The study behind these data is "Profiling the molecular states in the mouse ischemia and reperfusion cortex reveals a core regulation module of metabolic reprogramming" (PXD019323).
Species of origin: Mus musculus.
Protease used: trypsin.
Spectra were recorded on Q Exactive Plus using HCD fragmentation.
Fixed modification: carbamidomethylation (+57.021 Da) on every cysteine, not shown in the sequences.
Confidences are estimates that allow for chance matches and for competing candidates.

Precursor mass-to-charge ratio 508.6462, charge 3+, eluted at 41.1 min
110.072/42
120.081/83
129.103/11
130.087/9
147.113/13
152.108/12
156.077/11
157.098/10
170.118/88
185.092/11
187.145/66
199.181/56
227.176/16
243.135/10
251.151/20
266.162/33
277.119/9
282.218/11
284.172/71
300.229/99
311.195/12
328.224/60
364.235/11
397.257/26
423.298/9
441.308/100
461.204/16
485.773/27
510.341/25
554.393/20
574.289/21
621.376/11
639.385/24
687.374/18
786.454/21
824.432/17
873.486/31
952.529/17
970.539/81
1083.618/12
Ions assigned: 147.11 = y1 +K, 284.17 = y2 +H, 397.26 = y3 +L, 510.34 = y4 +L, 639.39 = y5 +E, 786.45 = y6 +F, 873.49 = y7 +S, 970.54 = y8 +P, 485.77 = y8^2+, 1083.62 = y9 +L, 227.18 = b2 +IL, 441.31 = b3 +K(hib), 554.39 = b4 +L, 129.10 = y1-H2O, 130.09 = y1-NH3, 266.16 = y2-H2O, 621.38 = y5-H2O, 952.53 = y8-H2O, 423.30 = b3-H2O, 199.18 = a2, 157.10 = int. PS-CO, 185.09 = int. PS, 243.14 = int. EL, 251.15 = int. LH, 277.12 = int. FE, 300.23 = int. LK(hib)-CO, 328.22 = int. LK(hib), 364.24 = int. LLH, 461.20 = int. PSFE, 574.29 = int. PSFEL, 687.37 = int. PSFELL, 110.07 = imm H, 120.08 = imm F
First choice: ILK(hib)LPSFELLHK
Estimated probability: 0.90
Mods: hydroxyisobutyrylation on K3 | Elemental formula: C74H122N16O18 | Theoretical neutral mass: 1522.9123 Da | Precursor mass error: +2.9 ppm | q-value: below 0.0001 | Protein: DNA damage-binding protein 1 (Ddb1, Q3U1J4) | Observed mass: 1522.917 Da | Order not shown by the fragments: none